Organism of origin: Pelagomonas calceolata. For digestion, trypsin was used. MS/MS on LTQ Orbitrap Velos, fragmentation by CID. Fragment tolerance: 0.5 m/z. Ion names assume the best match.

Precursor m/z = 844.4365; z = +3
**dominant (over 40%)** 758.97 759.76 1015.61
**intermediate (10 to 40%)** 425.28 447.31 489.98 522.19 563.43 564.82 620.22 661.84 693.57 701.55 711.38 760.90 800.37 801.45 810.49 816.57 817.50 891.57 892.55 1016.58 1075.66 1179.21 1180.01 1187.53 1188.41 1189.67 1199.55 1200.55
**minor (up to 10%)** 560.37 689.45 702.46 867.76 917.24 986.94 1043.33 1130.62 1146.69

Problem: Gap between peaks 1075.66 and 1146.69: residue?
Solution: The difference is 71.03, which corresponds to alanine (A), residue mass 71.04.

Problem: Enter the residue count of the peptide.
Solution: 17 residues long.

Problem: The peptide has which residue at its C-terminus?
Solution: R (arginine).

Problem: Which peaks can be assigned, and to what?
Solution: 891.57 -> y5; 1075.66 -> y7 +AL; 1146.69 -> y8 +A; 522.19 -> b2 +(+229.16)-EY; 800.37 -> b4 +YD; 1199.55 -> b8; 1179.21 -> b16++; 693.57 -> b9++ or y10-H2O++; 801.45 -> b4 iso1; 892.55 -> y5 iso1; 1200.55 -> b8 iso1

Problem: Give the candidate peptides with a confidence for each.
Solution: (+229.16)-EYYDEQAAWAALPFK(+229.16)DR - 0.99

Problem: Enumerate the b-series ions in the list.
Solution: b2, b4, b8 and b16.